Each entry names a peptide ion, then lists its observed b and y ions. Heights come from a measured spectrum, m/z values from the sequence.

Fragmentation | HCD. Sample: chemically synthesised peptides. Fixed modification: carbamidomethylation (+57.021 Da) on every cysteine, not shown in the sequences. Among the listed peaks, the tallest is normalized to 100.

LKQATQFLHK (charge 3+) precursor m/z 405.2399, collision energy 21
147.11 ... 3 (y1)
242.19 ... 4 (b2)
271.67 ... 2 (b5^2)
272.67 ... 2 (y4^2)
284.17 ... 3 (y2)
335.70 ... 2 (b6^2)
336.70 ... 1 (y5^2)
387.22 ... 2 (y6^2)
397.26 ... 4 (y3)
422.74 ... 3 (y7^2)
441.28 ... 1 (b4)
486.77 ... 100 (y8^2)
534.30 ... 2 (b9^2)
544.32 ... 12 (y4)
550.81 ... 19 (y9^2)
670.39 ... 2 (b6)
672.38 ... 4 (y5)
773.43 ... 2 (y6)
817.46 ... 1 (b7)
844.47 ... 1 (y7)

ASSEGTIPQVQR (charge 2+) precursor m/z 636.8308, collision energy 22
159.08 ... 1 (b2)
175.12 ... 2 (y1)
246.11 ... 1 (b3)
303.18 ... 3 (y2)
370.72 ... 1 (y6^2)
375.15 ... 5 (b4)
402.25 ... 2 (y3)
421.25 ... 1 (y7^2)
432.17 ... 1 (b5)
449.76 ... 1 (y8^2)
514.28 ... 2 (y9^2)
530.30 ... 1 (y4)
533.22 ... 4 (b6)
557.80 ... 7 (y10^2)
601.31 ... 2 (y11^2)
627.36 ... 100 (y5)
646.30 ... 16 (b7)
740.44 ... 9 (y6)
743.36 ... 1 (b8)
841.49 ... 5 (y7)
871.42 ... 1 (b9)
898.51 ... 11 (y8)
970.48 ... 1 (b10)
1027.55 ... 2 (y9)
1098.54 ... 1 (b11)
1114.59 ... 1 (y10)
1201.62 ... 1 (y11)

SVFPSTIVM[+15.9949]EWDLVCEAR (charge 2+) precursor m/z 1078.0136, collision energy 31
175.12 ... 20 (y1)
187.11 ... 47 (b2)
246.16 ... 30 (y2)
334.18 ... 18 (b3)
375.20 ... 8 (y3)
535.23 ... 72 (y4)
634.30 ... 34 (y5)
712.32 ... 5 (y11^2)
747.38 ... 50 (y6)
862.41 ... 51 (y7)
911.43 ... 100 (y15^2)
984.96 ... 44 (y16^2)
1048.49 ... 75 (y8)
1177.53 ... 58 (y9)
1324.57 ... 76 (y10)
1423.63 ... 59 (y11)
1536.72 ... 17 (y12)
1821.85 ... 17 (y15)

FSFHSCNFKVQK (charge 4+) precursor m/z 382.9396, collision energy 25
147.11 ... 19 (y1)
235.11 ... 11 (b2)
275.17 ... 3 (y2)
325.21 ... 3 (y5^2)
374.24 ... 10 (y3)
382.23 ... 2 (y6^2)
383.19 ... 63 (y9^3)
432.22 ... 20 (y10^3)
461.23 ... 100 (y11^3)
502.33 ... 6 (y4)
505.76 ... 29 (y8^2)
574.29 ... 43 (y9^2)
627.79 ... 4 (b10^2)
647.82 ... 2 (y10^2)
649.40 ... 3 (y5)
763.45 ... 2 (y6)
880.34 ... 5 (b7)

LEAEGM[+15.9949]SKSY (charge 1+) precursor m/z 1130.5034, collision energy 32
397.21 ... 62 (y3)
443.21 ... 37 (b4)
484.24 ... 84 (y4)
688.30 ... 100 (y6)
817.34 ... 57 (y7)
862.40 ... 50 (b8)
888.38 ... 75 (y8)
949.43 ... 55 (b9)

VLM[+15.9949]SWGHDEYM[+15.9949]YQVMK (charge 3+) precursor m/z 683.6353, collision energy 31
147.11 ... 97 (y1)
213.16 ... 93 (b2)
278.15 ... 59 (y2)
377.22 ... 26 (y3)
680.29 ... 29 (y10^2)
708.80 ... 18 (y11^2)
801.84 ... 21 (y12^2)
815.38 ... 23 (y6)
836.84 ... 15 (b13^2)
845.36 ... 78 (y13^2)
918.87 ... 100 (y14^2)
975.42 ... 20 (y15^2)
1222.51 ... 25 (y9)

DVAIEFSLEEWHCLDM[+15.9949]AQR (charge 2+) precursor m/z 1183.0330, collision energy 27
175.12 ... 17 (y1)
215.10 ... 22 (b2)
286.14 ... 100 (b3)
399.22 ... 24 (b4)
521.25 ... 57 (y4)
528.27 ... 24 (b5)
636.28 ... 52 (y5)
749.36 ... 22 (y6)
845.87 ... 28 (y13^2)
919.40 ... 67 (y14^2)
983.92 ... 25 (y15^2)
1004.49 ... 26 (b9)
1040.47 ... 29 (y16^2)
1046.45 ... 86 (y8)
1075.99 ... 27 (y17^2)
1125.52 ... 30 (y18^2)
1232.53 ... 86 (y9)
1361.57 ... 52 (y10)
1603.70 ... 31 (y12)

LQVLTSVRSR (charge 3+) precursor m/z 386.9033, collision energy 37
175.12 ... 35 (y1)
209.63 ... 2 (y3^2)
242.15 ... 34 (b2)
259.16 ... 6 (y4^2)
262.15 ... 24 (y2)
302.68 ... 16 (y5^2)
353.20 ... 57 (y6^2)
409.75 ... 96 (y7^2)
418.25 ... 5 (y3)
459.28 ... 100 (y8^2)
492.80 ... 4 (b9^2)
517.32 ... 5 (y4)
523.31 ... 19 (y9^2)
604.35 ... 20 (y5)
705.40 ... 38 (y6)
818.48 ... 20 (y7)

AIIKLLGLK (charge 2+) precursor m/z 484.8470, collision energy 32
147.11 ... 25 (y1)
185.13 ... 44 (b2)
260.20 ... 5 (y2)
298.21 ... 6 (b3)
317.22 ... 16 (y3)
336.24 ... 6 (y6^2)
392.79 ... 40 (y7^2)
426.31 ... 2 (b4)
430.30 ... 17 (y4)
449.33 ... 14 (y8^2)
539.39 ... 6 (b5)
543.39 ... 43 (y5)
652.48 ... 5 (b6)
671.48 ... 69 (y6)
709.50 ... 11 (b7)
784.57 ... 100 (y7)
822.58 ... 6 (b8)
897.65 ... 3 (y8)